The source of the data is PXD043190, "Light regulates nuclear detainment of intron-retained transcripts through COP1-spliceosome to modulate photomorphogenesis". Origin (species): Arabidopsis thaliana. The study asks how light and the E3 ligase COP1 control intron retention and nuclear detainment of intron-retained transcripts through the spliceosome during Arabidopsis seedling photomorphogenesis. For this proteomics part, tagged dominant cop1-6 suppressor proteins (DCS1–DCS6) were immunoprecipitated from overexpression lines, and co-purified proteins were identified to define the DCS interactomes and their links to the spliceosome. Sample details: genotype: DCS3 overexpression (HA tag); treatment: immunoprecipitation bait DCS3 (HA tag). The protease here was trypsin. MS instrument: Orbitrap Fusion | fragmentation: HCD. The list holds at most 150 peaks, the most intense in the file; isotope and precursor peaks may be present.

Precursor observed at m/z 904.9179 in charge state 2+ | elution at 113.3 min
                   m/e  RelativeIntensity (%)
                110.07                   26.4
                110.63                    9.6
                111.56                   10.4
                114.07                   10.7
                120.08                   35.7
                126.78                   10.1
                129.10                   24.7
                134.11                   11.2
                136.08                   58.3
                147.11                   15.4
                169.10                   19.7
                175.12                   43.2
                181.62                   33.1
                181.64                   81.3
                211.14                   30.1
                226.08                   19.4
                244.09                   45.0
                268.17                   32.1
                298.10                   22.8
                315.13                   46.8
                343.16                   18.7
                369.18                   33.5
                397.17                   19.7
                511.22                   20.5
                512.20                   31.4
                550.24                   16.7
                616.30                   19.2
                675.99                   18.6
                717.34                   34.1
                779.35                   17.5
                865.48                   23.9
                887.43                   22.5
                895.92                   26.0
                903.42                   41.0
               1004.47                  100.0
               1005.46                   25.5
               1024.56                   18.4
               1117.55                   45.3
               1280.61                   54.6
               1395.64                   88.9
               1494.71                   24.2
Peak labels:
y1: 175.12
y4: 616.30
y5: 717.34
y7: 1004.47
y8: 1117.55
y9: 1280.61
y10: 1395.64
y11: 1494.71
b2: 244.09
b3: 315.13
b2-H2O: 226.08
b3-NH3: 298.10
b4-NH3: 397.17
b5-H2O: 511.22
b5-NH3: 512.20
prec-H2O 2+: 895.92
imm(F): 120.08
imm(Y): 136.08
Candidate: QDAVDYLTWTFMYR
Match confidence: 99%
Also possible: none
Modified residues: none
Elemental formula: C84H117N19O24S
Calculated monoisotopic mass: 1807.8240 Da
Error: -1.5 ppm
Intensity explained: 57%
Precursor neutral mass: 1807.821 Da